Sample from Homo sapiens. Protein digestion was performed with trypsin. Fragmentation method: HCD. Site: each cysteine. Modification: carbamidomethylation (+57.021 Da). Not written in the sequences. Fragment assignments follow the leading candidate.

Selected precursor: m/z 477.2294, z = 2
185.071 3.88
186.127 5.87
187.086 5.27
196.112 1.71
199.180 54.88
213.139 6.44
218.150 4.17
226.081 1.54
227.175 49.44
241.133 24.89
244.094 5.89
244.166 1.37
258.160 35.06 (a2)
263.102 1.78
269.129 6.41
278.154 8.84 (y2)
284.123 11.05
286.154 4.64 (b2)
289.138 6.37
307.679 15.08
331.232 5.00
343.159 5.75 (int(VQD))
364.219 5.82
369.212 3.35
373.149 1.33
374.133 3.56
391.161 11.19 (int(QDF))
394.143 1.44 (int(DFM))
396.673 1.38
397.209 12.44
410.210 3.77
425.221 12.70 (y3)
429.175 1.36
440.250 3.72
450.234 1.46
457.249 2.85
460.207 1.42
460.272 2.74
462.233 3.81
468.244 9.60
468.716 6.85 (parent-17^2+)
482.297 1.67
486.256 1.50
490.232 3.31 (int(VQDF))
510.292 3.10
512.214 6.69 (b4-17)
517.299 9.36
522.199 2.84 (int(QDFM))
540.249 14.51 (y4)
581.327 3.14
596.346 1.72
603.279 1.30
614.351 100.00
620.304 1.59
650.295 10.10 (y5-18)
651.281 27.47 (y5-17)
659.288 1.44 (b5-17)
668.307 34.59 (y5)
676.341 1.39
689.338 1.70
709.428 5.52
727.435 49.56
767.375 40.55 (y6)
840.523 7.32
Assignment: WVQDFMK (99%)
Modified residues: none
Calculated monoisotopic mass: 952.4477 Da
Mass error: -3.6 ppm
Taxon: Homo sapiens
Neutral mass: 952.444 Da